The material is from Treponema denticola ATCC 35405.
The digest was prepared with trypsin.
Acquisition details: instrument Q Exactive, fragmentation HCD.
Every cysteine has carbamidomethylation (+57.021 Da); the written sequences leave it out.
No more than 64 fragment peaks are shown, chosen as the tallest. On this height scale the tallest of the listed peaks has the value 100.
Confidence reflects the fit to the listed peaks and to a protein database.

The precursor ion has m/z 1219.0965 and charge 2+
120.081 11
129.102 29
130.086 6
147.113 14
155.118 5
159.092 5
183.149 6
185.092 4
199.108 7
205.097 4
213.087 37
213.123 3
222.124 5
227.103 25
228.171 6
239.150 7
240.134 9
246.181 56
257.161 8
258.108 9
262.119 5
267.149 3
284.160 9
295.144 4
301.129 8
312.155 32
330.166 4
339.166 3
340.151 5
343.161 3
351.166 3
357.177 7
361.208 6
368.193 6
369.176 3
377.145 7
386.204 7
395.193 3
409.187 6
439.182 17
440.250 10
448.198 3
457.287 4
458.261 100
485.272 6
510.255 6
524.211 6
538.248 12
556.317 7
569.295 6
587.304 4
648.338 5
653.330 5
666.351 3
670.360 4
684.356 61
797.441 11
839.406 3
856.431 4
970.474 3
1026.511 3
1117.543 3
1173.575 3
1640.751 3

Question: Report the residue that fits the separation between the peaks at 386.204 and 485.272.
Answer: The gap equals 99.068 and corresponds to valine (V), which has a residue mass of 99.068.

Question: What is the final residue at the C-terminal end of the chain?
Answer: The residue is lysine (K).

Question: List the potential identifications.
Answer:
1) KQEVANWNFFFNDIPEPDVK | high, 99%

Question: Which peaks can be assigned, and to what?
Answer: 120.081: imm(F) | 129.102: y1-18 | 130.086: y1-17 | 147.113: y1 | 159.092: imm(W) | 185.092: int PD-28 | 199.108: int PE-28 | 213.087: int PD | 227.103: int PE | 228.171: y2-18 | 239.150: b2-18 | 240.134: b2-17 | 246.181: y2 | 257.161: b2 | 258.108: int QE | 262.119: int NF | 267.149: int FF-28 | 295.144: int FF | 301.129: int NW | 312.155: int PDV | 339.166: int QEV-18 | 343.161: int NDI | 357.177: int QEV | 361.208: y3 | 368.193: b3-18 | 369.176: b3-17 | 377.145: int FND | 386.204: b3 | 409.187: int NFF | 439.182: int PEPD | 440.250: y4-18 | 448.198: int WNF | 458.261: y4 | 485.272: b4 | 524.211: int FFND | 538.248: int PEPDV | 569.295: y5-18 | 587.304: y5 | 653.330: b6-17 | 666.351: y6-18 | 684.356: y6 | 797.441: y7 | 839.406: b7-17 | 856.431: b7 | 970.474: b8 | 1026.511: y9 | 1117.543: b9 | 1173.575: y10 | 1640.751: b13